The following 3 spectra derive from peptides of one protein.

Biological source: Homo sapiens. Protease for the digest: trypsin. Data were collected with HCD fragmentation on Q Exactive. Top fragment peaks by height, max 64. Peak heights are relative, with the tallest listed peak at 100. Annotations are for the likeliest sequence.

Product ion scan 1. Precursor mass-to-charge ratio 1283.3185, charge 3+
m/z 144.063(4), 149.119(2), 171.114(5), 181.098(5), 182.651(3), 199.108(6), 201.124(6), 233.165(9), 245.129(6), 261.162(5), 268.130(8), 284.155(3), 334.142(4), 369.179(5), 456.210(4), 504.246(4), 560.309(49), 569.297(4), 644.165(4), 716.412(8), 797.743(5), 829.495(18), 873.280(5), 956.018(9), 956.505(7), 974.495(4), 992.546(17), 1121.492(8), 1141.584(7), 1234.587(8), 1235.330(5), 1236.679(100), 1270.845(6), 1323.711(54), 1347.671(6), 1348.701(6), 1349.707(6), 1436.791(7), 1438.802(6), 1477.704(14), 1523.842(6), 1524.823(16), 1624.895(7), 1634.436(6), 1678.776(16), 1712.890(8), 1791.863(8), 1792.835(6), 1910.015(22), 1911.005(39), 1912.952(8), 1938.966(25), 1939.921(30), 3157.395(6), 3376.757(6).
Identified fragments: 560.309 = y5; 716.412 = y6; 829.495 = y7; 992.546 = y8; 1236.679 = y10; 1323.711 = y11; 1436.791 = y12; 1523.842 = y13; 1624.895 = y14; 1910.015 = y17; 261.162 = b2; 504.246 = b4; 1121.492 = b9; 1234.587 = b10; 1347.671 = b11; 1678.776 = b14; 1791.863 = b15; 1938.966 = b16; 233.165 = a2; 171.114 = internal PT-CO; 181.098 = internal PT-H2O; 199.108 = internal PT; 201.124 = internal SL; 245.129 = internal FP; 334.142 = internal FGE; 1911.005 = y17+i
Proposed sequence: LFDQFFGEHLLESDLFPTSTSLSPFYLRPPSFL
Probability correct: 99%

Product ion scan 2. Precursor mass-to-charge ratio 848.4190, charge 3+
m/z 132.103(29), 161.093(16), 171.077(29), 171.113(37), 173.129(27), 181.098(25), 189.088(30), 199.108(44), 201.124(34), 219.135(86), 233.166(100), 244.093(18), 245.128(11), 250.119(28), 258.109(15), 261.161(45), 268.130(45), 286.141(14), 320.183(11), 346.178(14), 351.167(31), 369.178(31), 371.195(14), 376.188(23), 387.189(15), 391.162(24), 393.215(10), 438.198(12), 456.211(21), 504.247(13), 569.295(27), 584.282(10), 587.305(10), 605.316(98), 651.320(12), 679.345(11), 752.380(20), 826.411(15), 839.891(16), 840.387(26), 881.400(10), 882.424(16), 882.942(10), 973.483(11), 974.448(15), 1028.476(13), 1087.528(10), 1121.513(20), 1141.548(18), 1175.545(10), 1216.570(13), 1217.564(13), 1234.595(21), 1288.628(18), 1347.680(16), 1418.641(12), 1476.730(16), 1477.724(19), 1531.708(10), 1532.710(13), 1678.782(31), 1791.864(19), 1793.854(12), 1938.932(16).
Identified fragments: 132.103 = y1; 219.135 = y2; 320.183 = y3; 605.316 = y6; 752.380 = y7; 261.161 = b2; 376.188 = b3; 504.247 = b4; 651.320 = b5; 1121.513 = b9; 1234.595 = b10; 1347.680 = b11; 1476.730 = b12; 1678.782 = b14; 839.891 = b14(2+); 1791.864 = b15; 1938.932 = b16; 201.124 = y2-H2O; 587.305 = y6-H2O; 1217.564 = b10-NH3; 233.166 = a2; 161.093 = internal TS-CO; 171.077 = internal TS-H2O; 171.113 = internal PT-CO; 181.098 = internal PT-H2O; 189.088 = internal TS; 199.108 = internal PT; 244.093 = internal DQ; 245.128 = internal FP; 268.130 = internal PTS-H2O; 286.141 = internal PTS; 346.178 = internal FPT; 387.189 = internal PTST; 391.162 = internal FDQ; 840.387 = b14(2+)+i; 1477.724 = b12+i
Proposed sequence: LFDQFFGEHLLESDLFPTSTSL
Probability correct: 99%

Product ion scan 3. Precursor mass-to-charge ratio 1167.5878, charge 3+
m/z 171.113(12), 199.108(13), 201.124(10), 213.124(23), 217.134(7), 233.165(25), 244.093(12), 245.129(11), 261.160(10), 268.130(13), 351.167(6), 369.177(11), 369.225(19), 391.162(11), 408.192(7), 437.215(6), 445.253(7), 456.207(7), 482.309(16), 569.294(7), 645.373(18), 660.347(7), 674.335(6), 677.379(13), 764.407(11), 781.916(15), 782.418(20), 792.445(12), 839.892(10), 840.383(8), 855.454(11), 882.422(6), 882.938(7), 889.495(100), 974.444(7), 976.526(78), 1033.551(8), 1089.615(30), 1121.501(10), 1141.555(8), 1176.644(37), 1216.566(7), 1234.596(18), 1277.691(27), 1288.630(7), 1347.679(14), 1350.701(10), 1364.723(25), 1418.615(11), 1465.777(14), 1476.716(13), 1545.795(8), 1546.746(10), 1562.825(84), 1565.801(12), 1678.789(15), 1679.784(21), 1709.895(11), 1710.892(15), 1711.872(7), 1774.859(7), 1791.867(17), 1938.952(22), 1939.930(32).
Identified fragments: 213.124 = y2; 369.225 = y3; 482.309 = y4; 645.373 = y5; 792.445 = y6; 889.495 = y7; 445.253 = y7(2+); 976.526 = y8; 1089.615 = y9; 1176.644 = y10; 1277.691 = y11; 1364.723 = y12; 1465.777 = y13; 1562.825 = y14; 781.916 = y14(2+); 1709.895 = y15; 855.454 = y15(2+); 261.160 = b2; 1121.501 = b9; 1234.596 = b10; 1347.679 = b11; 674.335 = b11(2+); 1476.716 = b12; 1678.789 = b14; 839.892 = b14(2+); 1791.867 = b15; 1545.795 = y14-NH3; 233.165 = a2; 171.113 = internal PT-CO; 199.108 = internal PT; 201.124 = internal SL; 217.134 = internal FP-CO; 244.093 = internal DQ; 245.129 = internal FP; 391.162 = internal FDQ; 408.192 = internal PFY; 437.215 = internal GEHL; 677.379 = internal PFYLR; 782.418 = y14(2+)+i; 1679.784 = b14+i; 1710.892 = y15+i
Proposed sequence: LFDQFFGEHLLESDLFPTSTSLSPFYLRPP
Probability correct: 99%

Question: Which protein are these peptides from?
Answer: Alpha-crystallin B chain (CRYAB, P02511).

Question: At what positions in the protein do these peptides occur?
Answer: LFDQFFGEHLLESDLFPTSTSL (23-44), LFDQFFGEHLLESDLFPTSTSLSPFYLRPP (23-52), LFDQFFGEHLLESDLFPTSTSLSPFYLRPPSFL (23-55).

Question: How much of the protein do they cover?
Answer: The coverage comes to 33 of 175 residues, or 19%.